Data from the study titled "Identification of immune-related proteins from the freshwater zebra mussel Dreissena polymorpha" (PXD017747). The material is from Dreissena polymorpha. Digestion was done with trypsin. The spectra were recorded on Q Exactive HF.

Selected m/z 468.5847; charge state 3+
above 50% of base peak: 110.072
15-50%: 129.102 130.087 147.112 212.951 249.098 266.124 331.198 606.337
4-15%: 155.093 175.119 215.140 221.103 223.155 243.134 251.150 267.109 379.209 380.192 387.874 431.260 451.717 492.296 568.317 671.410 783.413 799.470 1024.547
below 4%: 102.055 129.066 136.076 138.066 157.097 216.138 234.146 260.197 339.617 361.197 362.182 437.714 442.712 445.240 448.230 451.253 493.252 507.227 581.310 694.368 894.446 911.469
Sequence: IEHLQNTHGNLK [very strong, 99%]
Mods: none; Elemental formula: C60H98N20O19; Monoisotopic mass: 1402.7317 Da; Explained intensity: 67%; Backbone bonds with an ion: 8 of 11; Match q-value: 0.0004; From protein: C1q domain-containing protein (DPMN_162616, A0A9D4IUK5); Residues: 204-215; Protein's organism: Dreissena polymorpha; Observed mass: 1402.732 Da; Residues whose order the peaks leave open: I1-E2, N6-T7, G9-N10
Explained peaks:
ion	m/z
imm(E)	102.055
imm(H)	110.072
y1-H2O	129.102
y1-NH3	130.087
y1	147.112
a2	215.140
y4^2+	216.138
internal HL-CO	223.155
b2	243.134
internal EH-H2O	249.098
internal HL	251.150
y2	260.197
internal EH	267.109
b3-H2O	362.182
internal HLQ	379.209
b3	380.192
y10^3+	387.874
y4	431.260
internal HLQN	493.252
y5	568.317
y10^2+	581.310
y7	783.413
y8-NH3	894.446
y8	911.469
y9	1024.547